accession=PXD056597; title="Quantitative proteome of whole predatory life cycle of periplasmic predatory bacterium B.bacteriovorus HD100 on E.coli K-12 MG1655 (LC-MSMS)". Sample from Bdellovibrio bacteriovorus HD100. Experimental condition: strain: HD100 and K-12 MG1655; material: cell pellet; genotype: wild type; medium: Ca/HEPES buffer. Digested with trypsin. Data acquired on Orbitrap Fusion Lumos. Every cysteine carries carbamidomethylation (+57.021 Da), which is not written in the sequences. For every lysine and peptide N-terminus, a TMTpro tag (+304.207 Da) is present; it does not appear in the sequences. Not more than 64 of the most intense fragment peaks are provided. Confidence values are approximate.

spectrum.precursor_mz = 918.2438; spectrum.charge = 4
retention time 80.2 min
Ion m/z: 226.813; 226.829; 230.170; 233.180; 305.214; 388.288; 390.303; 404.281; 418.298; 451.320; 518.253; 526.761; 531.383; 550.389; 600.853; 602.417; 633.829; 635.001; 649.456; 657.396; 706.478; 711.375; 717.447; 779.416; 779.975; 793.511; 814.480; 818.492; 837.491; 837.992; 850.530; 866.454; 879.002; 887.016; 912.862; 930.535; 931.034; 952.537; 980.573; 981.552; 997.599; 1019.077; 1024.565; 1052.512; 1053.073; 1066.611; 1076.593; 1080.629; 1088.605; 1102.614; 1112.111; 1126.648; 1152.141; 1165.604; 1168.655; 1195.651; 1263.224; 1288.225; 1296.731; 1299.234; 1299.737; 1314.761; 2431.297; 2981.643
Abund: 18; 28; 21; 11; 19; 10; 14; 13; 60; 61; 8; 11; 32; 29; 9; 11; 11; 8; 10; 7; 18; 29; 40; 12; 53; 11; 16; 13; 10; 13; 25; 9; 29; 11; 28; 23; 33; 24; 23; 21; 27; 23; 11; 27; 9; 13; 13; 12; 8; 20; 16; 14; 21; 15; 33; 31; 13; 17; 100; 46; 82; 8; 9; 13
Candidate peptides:
* VSSSNSEGITSDATAVGQFTLLGKPVENPR [90%]
Elemental formula: C146[13C]14H263N39[15N]4O54; Monoisotopic mass: 3668.9507 Da; Precursor error: -1.2 ppm; Share of listed intensity explained: 16%; Bonds covered: 10 of 29; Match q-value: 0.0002; From protein: Fibronectin type-III domain-containing protein (Bd1117, Q6MNW3); Species: Bdellovibrio bacteriovorus; Measured neutral mass: 3668.946 Da
Peak annotations: y6 at 711.375 | y8²⁺ at 600.853 | y9²⁺ at 657.396 | y12²⁺ at 837.992 | y14²⁺ at 930.535 | b1 at 404.281 | b5 at 779.416 | b6 at 866.454 | b8 at 1052.512 | b9 at 1165.604 | y7-NH3 at 1126.648 | intact tag at 305.214 | y14²⁺ 13C at 931.034